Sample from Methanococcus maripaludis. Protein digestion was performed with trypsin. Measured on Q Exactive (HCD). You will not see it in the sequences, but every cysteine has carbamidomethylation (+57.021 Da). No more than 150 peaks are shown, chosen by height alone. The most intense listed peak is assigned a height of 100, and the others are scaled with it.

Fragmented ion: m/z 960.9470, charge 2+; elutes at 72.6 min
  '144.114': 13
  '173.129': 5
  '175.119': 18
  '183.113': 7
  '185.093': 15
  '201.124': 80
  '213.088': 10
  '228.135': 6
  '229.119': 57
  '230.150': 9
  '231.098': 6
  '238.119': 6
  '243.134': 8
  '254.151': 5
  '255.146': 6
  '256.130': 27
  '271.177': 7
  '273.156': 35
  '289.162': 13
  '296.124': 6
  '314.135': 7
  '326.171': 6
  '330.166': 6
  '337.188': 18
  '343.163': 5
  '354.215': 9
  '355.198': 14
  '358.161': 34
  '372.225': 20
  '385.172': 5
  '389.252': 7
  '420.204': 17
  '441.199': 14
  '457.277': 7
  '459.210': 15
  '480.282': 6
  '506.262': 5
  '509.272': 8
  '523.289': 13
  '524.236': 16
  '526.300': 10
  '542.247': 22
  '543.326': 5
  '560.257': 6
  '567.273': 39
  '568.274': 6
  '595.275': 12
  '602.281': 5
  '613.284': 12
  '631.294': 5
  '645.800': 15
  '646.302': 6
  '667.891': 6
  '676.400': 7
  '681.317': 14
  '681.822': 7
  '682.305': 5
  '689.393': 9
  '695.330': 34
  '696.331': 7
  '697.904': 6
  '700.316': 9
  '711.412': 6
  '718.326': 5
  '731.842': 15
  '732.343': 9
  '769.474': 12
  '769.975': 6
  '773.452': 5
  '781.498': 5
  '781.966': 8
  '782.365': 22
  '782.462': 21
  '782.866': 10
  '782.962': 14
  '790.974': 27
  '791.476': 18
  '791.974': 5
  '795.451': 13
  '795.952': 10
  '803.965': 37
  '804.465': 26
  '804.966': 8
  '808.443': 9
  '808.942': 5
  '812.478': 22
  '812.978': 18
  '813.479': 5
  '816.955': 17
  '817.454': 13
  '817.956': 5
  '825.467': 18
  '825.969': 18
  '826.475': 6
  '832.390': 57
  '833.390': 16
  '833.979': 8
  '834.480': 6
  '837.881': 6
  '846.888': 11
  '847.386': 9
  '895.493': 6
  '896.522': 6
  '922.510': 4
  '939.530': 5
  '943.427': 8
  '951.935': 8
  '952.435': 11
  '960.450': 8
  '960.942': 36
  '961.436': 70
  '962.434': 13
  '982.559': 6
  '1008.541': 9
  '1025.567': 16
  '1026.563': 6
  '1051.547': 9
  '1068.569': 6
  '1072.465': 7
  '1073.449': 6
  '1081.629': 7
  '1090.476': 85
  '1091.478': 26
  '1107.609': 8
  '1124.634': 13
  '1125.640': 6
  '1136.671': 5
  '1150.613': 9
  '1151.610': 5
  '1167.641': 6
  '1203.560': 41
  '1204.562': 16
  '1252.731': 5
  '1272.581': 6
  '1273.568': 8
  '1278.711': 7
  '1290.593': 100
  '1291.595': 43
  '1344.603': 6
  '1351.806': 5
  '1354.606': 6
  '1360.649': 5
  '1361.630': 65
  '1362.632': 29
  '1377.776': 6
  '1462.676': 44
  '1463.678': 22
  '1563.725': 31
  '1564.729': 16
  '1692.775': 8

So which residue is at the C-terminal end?
R = arginine.

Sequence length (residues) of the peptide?
16 residues.

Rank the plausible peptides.
DLETTASIEEHQFMNR
Estimated probability: 0.99

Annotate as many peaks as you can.
y1 175.119, a2 201.124, int(ET-18) 213.088, b2 229.119, int(ET) 231.098, int(LE) 243.134, y2 289.162, a3 330.166, b3 358.161, y3 420.204, b4-18 441.199, b4 459.210, b5-18 542.247, b5 560.257, y4 567.273, y4 13C 568.274, y9(2+) 602.281, b6-18 613.284, b6 631.294, y10(2+) 645.800, y10(2+) 13C 646.302, y11(2+) 681.317, y11(2+) 13C 681.822, y5 695.330, y5 13C 696.331, b7-18 700.316, b7 718.326, y12(2+) 731.842, y12(2+) 13C 732.343, y13(2+) 782.365, y13(2+) 13C 782.866, y6 832.390, y6 13C 833.390, y14-18(2+) 837.881, y14(2+) 846.888, y14(2+) 13C 847.386, y7-18 943.427, parent-18(2+) 951.935, parent-17(2+) 952.435, parent(2+) 960.942, parent(2+) 13C 961.436, y8-18 1072.465, y8-17 1073.449, y8 1090.476, y8 13C 1091.478, y9 1203.560, y9 13C 1204.562, y10-18 1272.581, y10-17 1273.568, y10 1290.593, y10 13C 1291.595, y11-17 1344.603, b12 1354.606, y11 1361.630, y11 13C 1362.632, y12 1462.676, y12 13C 1463.678, y13 1563.725, y13 13C 1564.729, y14 1692.775

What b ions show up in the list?
b2, b3, b4, b5, b6, b7 and b12.

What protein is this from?
Adenylate kinase (adkA, Q6LYG0), residues 141 to 156.

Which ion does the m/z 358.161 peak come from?
m/z 358.161 = b3; the first 3 residues (DLE), charge 1+.

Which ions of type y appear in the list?
y1, y2, y3, y4, y5, y6, y8, y9, y10, y11, y12, y13 and y14.